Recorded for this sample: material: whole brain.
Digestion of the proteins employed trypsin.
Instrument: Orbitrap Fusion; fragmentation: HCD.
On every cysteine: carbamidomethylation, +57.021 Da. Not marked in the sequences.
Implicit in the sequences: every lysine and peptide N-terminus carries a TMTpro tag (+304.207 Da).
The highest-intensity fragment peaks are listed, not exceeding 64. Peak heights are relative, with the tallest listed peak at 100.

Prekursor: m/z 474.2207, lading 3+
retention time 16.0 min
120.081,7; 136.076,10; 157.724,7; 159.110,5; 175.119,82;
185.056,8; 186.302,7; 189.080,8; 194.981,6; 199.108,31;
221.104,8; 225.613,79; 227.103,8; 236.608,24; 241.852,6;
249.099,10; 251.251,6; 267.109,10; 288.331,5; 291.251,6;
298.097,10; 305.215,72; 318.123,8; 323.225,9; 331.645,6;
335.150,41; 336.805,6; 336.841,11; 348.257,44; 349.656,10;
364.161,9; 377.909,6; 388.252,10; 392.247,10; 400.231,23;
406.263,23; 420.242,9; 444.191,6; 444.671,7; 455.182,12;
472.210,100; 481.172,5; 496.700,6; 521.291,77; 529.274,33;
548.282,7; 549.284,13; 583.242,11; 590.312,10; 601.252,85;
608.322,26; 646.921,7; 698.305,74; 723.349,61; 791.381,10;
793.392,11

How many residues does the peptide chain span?
9 amino acid residues.

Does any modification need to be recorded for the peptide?
No modifications to list.

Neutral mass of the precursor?
1419.640 Da, calculated as (m/z − 1.00728) × 3.

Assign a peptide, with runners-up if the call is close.
TDSDPEHCR
Conf.: 0.99
Alternative assignments: n/a

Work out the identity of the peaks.
175.119 (y1); 335.150 (y2); 472.210 (y3); 236.608 (y3²⁺); 601.252 (y4); 698.305 (y5); 349.656 (y5²⁺); 406.263 (b1); 521.291 (b2); 608.322 (b3); 723.349 (b4); 318.123 (y2-NH3); 455.182 (y3-NH3); 583.242 (y4-H2O); 590.312 (b3-H2O); 199.108 (int. PE-CO); 227.103 (int. PE); 249.099 (int. EH-H2O); 267.109 (int. EH); 298.097 (int. HC); 364.161 (int. PEH); 305.215 (tag ion)

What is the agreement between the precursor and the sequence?
Computed m/z 474.2197, giving +2.1 ppm error.

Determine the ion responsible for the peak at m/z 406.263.
m/z 406.263 represents b1, namely the first residue (T), charge 1+.

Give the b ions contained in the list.
b1, b2, b3 and b4.

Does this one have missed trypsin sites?
There are none.